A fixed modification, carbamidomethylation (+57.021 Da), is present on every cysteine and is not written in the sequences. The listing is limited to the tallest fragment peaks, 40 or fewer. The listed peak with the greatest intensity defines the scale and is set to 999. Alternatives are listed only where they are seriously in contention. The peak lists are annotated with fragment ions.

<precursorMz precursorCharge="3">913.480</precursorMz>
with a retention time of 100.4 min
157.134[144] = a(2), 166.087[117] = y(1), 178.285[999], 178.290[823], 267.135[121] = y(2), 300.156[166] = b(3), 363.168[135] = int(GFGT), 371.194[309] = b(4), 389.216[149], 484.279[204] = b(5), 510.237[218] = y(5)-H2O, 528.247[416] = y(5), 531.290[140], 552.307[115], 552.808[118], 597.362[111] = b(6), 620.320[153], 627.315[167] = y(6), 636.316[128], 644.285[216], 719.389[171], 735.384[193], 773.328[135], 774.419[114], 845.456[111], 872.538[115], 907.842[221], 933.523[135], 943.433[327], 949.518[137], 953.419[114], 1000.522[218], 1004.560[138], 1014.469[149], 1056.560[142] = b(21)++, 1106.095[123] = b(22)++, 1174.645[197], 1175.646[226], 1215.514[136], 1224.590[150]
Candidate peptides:
1) ALDAIIASVTESLKEGDDVALVGFGTF | fairly confident
Mods: none | Molecular formula: C123H196N28O42 | Monoisotopic mass: 2737.4062 Da | From protein: DNA-binding protein HU-beta (hupB, P0ACF6) | Protein positions: 24-50 | Species: Escherichia coli | Termini: one end was not made by the enzyme

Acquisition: The sample was sourced from Escherichia coli. Sample details: fraction: peptide SEC fraction 5. The digesting enzyme was trypsin. Fragment spectra were generated by HCD and measured on Orbitrap Fusion Lumos.